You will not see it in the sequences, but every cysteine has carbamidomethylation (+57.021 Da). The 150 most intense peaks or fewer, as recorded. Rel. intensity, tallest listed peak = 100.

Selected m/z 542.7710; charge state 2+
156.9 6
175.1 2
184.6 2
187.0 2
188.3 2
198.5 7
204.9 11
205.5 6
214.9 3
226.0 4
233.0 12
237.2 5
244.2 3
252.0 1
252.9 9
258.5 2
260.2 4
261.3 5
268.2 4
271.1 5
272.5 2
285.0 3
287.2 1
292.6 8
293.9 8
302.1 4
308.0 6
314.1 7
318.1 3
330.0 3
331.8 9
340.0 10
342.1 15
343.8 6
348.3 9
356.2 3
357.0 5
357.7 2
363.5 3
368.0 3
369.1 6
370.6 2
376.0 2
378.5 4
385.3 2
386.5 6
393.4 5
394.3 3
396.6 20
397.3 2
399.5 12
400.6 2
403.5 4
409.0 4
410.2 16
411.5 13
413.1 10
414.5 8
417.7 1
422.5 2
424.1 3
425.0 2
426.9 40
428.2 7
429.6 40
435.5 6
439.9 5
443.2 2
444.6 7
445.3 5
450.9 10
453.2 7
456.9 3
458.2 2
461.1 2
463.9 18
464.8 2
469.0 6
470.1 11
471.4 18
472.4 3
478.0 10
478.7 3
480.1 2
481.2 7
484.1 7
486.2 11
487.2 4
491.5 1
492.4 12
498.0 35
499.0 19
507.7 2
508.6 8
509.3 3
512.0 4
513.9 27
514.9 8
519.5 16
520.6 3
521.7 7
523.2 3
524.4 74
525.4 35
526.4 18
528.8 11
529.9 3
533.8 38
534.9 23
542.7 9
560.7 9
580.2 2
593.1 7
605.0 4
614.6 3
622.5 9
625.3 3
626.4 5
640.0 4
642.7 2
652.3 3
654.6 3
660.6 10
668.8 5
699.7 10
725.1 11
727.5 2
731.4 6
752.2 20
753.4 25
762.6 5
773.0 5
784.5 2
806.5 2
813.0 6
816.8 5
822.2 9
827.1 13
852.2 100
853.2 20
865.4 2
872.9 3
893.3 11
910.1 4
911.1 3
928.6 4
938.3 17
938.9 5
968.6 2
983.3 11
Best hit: TMVCLFWK
Match probability: 0.99
Other candidates: n/a
Chemical formula: C51H77N11O11S2 | Calculated monoisotopic mass: 1083.5245 Da | Share of listed intensity explained: 23% | Cleavages seen: 5 of 7 | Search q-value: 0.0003
Fragment matches: 204.9 = a2; 214.9 = b2-H2O; 233.0 = b2; 314.1 = b3-H2O; 426.9 = y6(2+); 533.8 = parent-H2O(2+); 752.2 = b6; 753.4 = y5; 852.2 = y6; 853.2 = y6 iso1; 938.3 = b7; 983.3 = y7

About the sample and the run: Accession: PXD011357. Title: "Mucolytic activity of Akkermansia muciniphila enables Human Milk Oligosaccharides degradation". Species sampled: Akkermansia muciniphila ATCC BAA-835. Sample conditions: strain: Muc T (ATCC BAA-835); material: cells; genotype: wild type; medium: basal medium with 0.5% purified mucin; time: 15 h. Proteins were digested with trypsin. Instrument and fragmentation method: LTQ Orbitrap, CID. MS2 resolution: low (0.5 m/z tolerance).